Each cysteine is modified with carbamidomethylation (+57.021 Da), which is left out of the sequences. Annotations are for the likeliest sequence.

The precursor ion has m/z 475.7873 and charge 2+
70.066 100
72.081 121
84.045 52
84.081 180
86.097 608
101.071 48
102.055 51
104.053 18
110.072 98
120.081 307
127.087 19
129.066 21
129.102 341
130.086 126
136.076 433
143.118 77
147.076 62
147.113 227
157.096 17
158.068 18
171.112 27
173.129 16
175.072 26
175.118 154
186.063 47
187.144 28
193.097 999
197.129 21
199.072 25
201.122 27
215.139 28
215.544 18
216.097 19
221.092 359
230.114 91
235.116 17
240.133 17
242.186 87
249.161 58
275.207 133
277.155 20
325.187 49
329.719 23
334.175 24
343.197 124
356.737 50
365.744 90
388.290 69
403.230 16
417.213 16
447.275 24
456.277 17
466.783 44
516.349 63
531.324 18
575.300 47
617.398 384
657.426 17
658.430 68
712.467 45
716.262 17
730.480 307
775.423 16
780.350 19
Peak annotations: 147.11: y1 +K, 275.21: y2 +K, 388.29: y3 +L, 516.35: y4 +Q, 617.40: y5 +T, 730.48: y6 +L, 365.74: y6^2, 447.28: y7^2 +Y, 221.09: b2 +GY, 334.18: b3 +L, 129.10: y1-H2O, 130.09: y1-NH3, 712.47: y6-H2O, 356.74: y6-H2O^2, 417.21: b4-H2O, 193.10: a2, 466.78: precursor-H2O^2, 187.14: internal LT-CO, 197.13: internal LT-H2O, 215.14: internal LT, 230.11: internal TQ, 242.19: internal LK, 249.16: internal YL-CO, 277.16: internal YL, 325.19: internal LTQ-H2O, 343.20: internal LTQ, 456.28: internal LTQL, 84.05: Imm-Q-NH3, 84.08: Imm-K-NH3, 86.10: Imm-L/I, 101.07: Imm-Q, 136.08: Imm-Y
Rank 1: GYLTQLKK
Est. probability: 0.99
Lower-ranked matches: n/a
Modifications: none
Precursor error: +0.4 ppm
Matched intensity: 77%
Backbone bonds with an ion: 7 of 7
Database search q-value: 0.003
Precursor neutral mass: 949.560 Da
Residues the ladder does not order: none

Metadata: Protease: trypsin. These spectra were measured on Q Exactive HF.